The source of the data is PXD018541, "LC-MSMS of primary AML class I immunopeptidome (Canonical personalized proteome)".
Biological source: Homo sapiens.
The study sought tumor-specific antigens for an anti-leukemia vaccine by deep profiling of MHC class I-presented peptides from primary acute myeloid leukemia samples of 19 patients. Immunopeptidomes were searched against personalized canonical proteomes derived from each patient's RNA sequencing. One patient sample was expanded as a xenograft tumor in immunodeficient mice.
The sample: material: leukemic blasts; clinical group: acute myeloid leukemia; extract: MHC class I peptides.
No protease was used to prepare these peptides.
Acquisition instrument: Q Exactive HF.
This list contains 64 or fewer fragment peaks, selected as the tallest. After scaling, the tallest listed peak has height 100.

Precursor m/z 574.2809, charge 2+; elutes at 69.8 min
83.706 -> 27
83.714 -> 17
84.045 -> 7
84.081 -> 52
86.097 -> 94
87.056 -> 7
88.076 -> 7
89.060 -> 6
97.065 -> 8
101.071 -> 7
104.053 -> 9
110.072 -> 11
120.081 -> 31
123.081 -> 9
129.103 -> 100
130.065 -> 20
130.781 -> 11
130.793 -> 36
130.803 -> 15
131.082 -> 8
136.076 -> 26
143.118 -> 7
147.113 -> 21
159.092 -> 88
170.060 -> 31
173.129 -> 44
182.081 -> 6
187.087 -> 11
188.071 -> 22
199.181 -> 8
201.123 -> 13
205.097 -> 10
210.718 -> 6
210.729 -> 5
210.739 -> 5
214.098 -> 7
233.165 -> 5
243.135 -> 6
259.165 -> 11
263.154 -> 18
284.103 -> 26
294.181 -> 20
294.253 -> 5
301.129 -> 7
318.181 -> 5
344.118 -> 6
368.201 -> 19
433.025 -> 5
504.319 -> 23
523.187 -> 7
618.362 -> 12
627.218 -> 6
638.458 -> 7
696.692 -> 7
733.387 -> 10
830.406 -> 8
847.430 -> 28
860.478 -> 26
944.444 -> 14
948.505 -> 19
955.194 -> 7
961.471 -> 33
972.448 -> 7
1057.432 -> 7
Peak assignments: y1 = 147.11 | y2 = 294.18 | y4 = 504.32 | y5 = 618.36 | y6 = 733.39 | y7 = 847.43 | y8 = 961.47 | b2 = 301.13 | y1-H2O = 129.10 | y7-NH3 = 830.41 | y8-NH3 = 944.44 | b2-NH3 = 284.10 | b5-NH3 = 627.22 | internal NND = 344.12 | imm. K-NH3 = 84.08 | imm. L/I = 86.10 | imm. N = 87.06 | imm. F = 120.08 | imm. W = 159.09
Possible identities: {"WNNDNPLFK": 0.99}
Calculated mass: 1146.5458 Da; Protein's organism: Homo sapiens; Observed mass: 1146.547 Da; Stretches of unproven order: P6-L7